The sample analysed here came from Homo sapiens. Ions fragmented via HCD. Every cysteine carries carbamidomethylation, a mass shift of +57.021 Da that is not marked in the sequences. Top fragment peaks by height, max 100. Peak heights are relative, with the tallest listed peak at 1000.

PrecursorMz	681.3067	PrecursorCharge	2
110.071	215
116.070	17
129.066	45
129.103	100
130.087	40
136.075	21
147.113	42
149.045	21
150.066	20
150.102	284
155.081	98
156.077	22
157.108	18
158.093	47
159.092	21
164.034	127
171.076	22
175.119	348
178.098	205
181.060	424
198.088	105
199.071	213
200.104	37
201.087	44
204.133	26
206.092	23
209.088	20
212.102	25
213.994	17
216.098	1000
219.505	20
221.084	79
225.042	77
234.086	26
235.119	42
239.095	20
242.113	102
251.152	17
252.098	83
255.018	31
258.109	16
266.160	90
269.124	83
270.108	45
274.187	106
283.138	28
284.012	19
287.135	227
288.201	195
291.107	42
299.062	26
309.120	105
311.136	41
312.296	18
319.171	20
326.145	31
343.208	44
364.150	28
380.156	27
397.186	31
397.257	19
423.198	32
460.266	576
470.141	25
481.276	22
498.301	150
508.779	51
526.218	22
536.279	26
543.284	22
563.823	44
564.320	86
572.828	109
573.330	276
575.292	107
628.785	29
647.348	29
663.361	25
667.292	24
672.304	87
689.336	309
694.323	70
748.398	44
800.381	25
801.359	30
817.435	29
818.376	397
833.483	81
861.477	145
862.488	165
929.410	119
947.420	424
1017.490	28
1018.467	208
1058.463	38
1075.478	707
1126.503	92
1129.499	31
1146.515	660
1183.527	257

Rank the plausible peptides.
SQAGAEENDWVR, 99%

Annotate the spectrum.
129.066,internal AG
157.108,y1-H2O
158.093,y1-NH3
159.092,Imm-W
175.119,y1
198.088,b2-H2O
199.071,b2-NH3
200.104,internal QA
201.087,internal AE
216.098,b2
258.109,internal GAE
269.124,b3-H2O
270.108,b3-NH3
274.187,y2
287.135,b3
326.145,b4-H2O
397.186,b5-H2O
460.266,y3
575.292,y4
628.785,y11-H2O^2
672.304,p-H2O^2
689.336,y5
818.376,y6
929.410,y7-H2O
947.420,y7
1075.478,y9
1129.499,y10-NH3
1146.515,y10

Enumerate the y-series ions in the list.
y1, y2, y3, y4, y5, y6, y7, y9 and y10.

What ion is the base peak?
The annotation at m/z 216.098 is b2, which stands for the first 2 residues (SQ), charge 1+.

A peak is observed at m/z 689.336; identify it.
That's y5 at m/z 689.336, in other words the last 5 residues (NDWVR), charge 1+.